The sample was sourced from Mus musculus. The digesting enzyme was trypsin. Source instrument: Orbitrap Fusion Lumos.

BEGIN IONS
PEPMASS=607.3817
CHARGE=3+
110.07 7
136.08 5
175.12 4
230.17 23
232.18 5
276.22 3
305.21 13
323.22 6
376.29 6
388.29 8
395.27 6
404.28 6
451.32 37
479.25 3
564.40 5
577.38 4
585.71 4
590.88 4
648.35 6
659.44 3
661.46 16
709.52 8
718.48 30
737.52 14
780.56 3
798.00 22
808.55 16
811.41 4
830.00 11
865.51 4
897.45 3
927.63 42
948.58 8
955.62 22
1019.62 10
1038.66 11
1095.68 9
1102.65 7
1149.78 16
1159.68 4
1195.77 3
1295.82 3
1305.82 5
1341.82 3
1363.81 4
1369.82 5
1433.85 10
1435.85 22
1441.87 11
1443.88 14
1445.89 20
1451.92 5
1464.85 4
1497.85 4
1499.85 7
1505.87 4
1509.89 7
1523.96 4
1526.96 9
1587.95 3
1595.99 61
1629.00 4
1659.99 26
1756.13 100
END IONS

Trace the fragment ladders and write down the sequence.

The precursor at m/z 607.3817, charge 3+, has a neutral mass of 1819.123 Da.

From the C-terminus, the y series, with water plus one proton (19.018) as its origin:
y1 451.32: +432.30 = K(+304.21)
y2 564.40: +113.08 = L/I
y3 661.46: +97.06 = P
y4 718.48: +57.02 = G
y5 865.51: +147.03 = M(+15.99)
Last y -> MH+ (whole peptide): 954.62 = a gap (residues unknown)

Starting from a proton (1.007), the b series reads from the N-terminus:
b1 737.52: +736.51 = K(+304.21) with the terminal +304.21
b2 808.55: +71.03 = A
b3 955.62: +147.07 = F
b4 1102.65: +147.03 = M(+15.99)
b5 1159.68: +57.03 = G
b7 1369.82: +210.14 = a gap that may be L/I + P (this step gives no order)
Subtracting water and the last b ion from MH+: 432.30 = K(+304.21)

Peptide matched to the spectrum: (+304.21)-K(+304.21)AFM(+15.99)GPLK(+304.21), computed mass 1819.121 Da. The mass differences alone cannot distinguish L from I.

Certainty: secure
Annotated peaks: 451.32 = y1, 564.40 = y2, 661.46 = y3, 718.48 = y4, 865.51 = y5, 737.52 = b1, 808.55 = b2, 955.62 = b3, 1102.65 = b4, 1159.68 = b5, 1369.82 = b7, 948.58 = y6-CH4SO, 1019.62 = y7-CH4SO, 1038.66 = b4-CH4SO, 1095.68 = b5-CH4SO, 709.52 = a1, 780.56 = a2, 927.63 = a3, 1341.82 = a7, 305.21 = tag ion